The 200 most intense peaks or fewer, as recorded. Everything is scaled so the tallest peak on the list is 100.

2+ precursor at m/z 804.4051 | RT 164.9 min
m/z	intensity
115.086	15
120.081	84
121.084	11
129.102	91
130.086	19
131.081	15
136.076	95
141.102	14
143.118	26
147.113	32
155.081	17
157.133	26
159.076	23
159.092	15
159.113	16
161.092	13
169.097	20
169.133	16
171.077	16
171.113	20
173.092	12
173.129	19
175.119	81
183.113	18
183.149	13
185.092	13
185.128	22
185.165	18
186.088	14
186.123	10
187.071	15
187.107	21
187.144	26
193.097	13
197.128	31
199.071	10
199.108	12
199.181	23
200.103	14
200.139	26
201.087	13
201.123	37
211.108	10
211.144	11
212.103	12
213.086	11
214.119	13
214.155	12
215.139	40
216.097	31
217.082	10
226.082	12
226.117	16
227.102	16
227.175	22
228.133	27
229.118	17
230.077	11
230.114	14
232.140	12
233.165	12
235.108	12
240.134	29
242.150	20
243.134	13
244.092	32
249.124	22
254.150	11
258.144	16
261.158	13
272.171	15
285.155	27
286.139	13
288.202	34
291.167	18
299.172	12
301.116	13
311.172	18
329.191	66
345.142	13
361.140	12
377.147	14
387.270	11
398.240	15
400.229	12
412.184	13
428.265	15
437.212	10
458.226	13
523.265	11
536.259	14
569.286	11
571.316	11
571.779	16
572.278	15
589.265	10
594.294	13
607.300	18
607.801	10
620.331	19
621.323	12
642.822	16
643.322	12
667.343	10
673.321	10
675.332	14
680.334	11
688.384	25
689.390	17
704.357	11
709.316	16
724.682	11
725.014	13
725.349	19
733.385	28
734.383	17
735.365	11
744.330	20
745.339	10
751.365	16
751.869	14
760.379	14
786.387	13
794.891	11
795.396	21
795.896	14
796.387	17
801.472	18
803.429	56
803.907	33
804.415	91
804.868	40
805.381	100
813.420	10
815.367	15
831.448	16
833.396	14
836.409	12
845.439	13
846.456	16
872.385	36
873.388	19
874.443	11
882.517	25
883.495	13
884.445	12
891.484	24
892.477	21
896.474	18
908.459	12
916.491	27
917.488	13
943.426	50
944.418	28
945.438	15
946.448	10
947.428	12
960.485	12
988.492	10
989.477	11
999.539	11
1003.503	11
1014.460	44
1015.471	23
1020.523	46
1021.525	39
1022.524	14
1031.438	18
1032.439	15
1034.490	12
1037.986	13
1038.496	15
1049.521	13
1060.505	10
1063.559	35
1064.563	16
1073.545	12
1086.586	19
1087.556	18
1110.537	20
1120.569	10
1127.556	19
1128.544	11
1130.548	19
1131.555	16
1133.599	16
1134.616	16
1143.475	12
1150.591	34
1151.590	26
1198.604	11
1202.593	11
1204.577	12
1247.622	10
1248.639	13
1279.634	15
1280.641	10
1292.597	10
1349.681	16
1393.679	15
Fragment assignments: 120.081 imm F, 121.084 imm F iso1, 175.119 y1, 187.144 a2, 197.128 b2-H2O, 215.139 b2, 254.150 internal VGP, 272.171 y2, 311.172 b3-H2O, 329.191 y3, 345.142 internal TNE, 428.265 y4, 458.226 b4, 688.384 y6, 689.390 y6 iso1, 795.396 precursor-H2O++, 795.896 precursor-H2O++ iso1, 801.472 y7, 916.491 y8, 917.488 y8 iso1, 1063.559 y9, 1064.563 y9 iso1, 1150.591 y10, 1151.590 y10 iso1, 1279.634 b11, 1280.641 b11 iso1, 1393.679 y12
Sequence: ITNESFDLM(ox)LVGPR
Reliability: 99%
Lower-ranked matches: none
Modified residues: oxidation on M9
Elemental formula: C70H114N18O23S
Theoretical neutral mass: 1606.8025 Da
Mass error: -4.3 ppm
Intensity explained: 18%
Backbone bonds with an ion: 10 of 13
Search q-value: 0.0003
Stretches of unproven order: I1-T2, N3-E4, M9-L10

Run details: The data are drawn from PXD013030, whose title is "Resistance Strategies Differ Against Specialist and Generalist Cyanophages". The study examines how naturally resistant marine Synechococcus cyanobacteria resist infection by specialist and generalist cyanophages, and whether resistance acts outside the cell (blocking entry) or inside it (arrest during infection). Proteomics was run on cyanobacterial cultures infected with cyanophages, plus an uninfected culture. Sample details: organism: Synechococcus; treatment: cyanophage infection. Proteins were proteolysed with trypsin. Fragmentation was carried out by HCD, with Q Exactive as the instrument.